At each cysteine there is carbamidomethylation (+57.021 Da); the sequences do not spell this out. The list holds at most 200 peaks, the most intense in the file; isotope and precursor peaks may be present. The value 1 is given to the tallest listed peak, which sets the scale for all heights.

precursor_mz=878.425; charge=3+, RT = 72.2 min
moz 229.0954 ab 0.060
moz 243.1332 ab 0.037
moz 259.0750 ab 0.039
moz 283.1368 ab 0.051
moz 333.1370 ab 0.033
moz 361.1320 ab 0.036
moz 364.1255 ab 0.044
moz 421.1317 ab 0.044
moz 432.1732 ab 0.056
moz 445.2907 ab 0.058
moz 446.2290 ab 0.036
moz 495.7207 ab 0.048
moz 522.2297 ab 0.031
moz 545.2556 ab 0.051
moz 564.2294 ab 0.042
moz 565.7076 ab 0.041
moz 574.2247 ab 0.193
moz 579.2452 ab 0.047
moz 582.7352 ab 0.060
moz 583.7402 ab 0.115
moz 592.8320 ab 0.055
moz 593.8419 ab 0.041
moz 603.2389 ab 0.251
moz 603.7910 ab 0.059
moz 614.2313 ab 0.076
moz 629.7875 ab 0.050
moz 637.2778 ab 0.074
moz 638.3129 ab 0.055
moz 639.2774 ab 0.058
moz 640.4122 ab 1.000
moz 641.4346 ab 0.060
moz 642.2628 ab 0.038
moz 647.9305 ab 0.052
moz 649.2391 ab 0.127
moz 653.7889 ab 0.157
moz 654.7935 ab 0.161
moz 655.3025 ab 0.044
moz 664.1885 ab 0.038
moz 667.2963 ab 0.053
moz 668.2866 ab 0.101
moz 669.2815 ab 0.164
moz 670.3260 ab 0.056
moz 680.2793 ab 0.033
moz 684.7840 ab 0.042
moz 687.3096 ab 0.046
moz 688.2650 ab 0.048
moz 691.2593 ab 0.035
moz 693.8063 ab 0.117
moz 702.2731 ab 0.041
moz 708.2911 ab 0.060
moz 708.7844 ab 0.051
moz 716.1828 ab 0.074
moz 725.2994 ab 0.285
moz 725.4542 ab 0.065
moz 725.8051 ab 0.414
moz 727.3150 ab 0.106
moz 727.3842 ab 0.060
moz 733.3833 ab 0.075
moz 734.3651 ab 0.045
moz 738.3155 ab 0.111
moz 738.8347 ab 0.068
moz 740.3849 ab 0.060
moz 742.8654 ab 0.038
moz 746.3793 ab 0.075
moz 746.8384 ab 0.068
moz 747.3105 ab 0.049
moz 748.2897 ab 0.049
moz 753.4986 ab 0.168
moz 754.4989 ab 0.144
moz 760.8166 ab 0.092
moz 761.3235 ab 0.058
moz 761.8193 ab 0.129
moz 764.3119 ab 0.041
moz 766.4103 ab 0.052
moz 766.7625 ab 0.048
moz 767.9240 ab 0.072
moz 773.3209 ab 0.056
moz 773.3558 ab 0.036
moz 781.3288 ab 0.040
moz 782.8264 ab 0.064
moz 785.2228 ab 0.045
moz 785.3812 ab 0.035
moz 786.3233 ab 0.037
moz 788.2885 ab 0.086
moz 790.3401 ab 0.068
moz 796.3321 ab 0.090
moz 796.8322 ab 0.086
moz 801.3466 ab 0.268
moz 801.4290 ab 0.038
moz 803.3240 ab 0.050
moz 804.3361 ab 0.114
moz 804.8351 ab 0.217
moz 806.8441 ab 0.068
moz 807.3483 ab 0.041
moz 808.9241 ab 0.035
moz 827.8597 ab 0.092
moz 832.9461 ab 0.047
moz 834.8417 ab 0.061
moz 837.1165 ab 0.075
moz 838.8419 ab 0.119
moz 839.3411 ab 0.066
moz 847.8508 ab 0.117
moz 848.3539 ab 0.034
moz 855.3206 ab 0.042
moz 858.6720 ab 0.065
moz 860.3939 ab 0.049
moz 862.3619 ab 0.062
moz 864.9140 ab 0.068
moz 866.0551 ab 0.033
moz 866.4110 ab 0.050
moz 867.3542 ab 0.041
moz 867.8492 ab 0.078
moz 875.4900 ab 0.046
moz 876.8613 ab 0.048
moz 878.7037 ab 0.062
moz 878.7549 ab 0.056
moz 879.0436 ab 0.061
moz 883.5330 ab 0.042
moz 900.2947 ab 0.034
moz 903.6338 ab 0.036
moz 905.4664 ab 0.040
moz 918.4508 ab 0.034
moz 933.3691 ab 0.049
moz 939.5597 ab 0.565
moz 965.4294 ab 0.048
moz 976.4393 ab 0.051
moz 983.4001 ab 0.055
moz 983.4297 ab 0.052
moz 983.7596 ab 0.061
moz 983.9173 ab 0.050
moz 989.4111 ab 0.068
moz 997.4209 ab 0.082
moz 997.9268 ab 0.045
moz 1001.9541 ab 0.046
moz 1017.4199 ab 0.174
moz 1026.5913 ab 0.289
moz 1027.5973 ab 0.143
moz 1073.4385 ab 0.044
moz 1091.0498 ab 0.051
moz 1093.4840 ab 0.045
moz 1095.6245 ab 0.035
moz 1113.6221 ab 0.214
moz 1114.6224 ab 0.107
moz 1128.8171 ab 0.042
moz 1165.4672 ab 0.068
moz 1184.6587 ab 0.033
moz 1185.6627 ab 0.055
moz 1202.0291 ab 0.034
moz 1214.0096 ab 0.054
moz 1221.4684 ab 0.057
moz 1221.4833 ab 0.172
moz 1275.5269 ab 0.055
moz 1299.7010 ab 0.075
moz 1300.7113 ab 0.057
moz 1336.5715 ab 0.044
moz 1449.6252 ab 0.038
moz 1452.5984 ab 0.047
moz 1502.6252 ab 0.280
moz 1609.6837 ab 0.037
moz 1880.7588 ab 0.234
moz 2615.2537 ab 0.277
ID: NSFSHDISEM(ox)GLDASSGELPVVGIR, 0.99
Modified residues: oxidation on M10; Formula: C111H177N31O41S; Calculated monoisotopic mass: 2632.2439 Da; Intensity explained: 46%
Assignments: 243.1332 -> internal-EL, 361.1320 -> internal-DASS, 574.2247 -> b10-17(2+), 582.7352 -> b10(2+), 592.8320 -> y12(2+), 640.4122 -> y6, 688.2650 -> b6, 725.2994 -> b13(2+), 725.8051 -> b13(2+) isotope, 753.4986 -> y7, 754.4989 -> y7 isotope, 760.8166 -> b14(2+), 761.3235 -> b14(2+) isotope, 773.3558 -> a7, 801.3466 -> b7, 804.3361 -> b15(2+), 804.8351 -> b15(2+) isotope, 808.9241 -> y16(2+), 838.8419 -> b16-18(2+), 839.3411 -> b16-18(2+) isotope, 847.8508 -> b16(2+), 848.3539 -> b16(2+) isotope, 864.9140 -> y17-17(2+), 867.3542 -> b17-18(2+), 867.8492 -> b17-17(2+), 939.5597 -> y9, 997.4209 -> b19(2+), 997.9268 -> b19(2+) isotope, 1017.4199 -> b9, 1026.5913 -> y10, 1027.5973 -> y10 isotope, 1095.6245 -> y11-18, 1113.6221 -> y11, 1114.6224 -> y11 isotope, 1184.6587 -> y12, 1221.4833 -> b11, 1299.7010 -> y13, 1300.7113 -> y13 isotope, 1502.6252 -> b14-18, 1880.7588 -> b18

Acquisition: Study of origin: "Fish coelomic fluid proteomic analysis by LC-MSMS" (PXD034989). The protease used was trypsin. Measured on timsTOF Pro.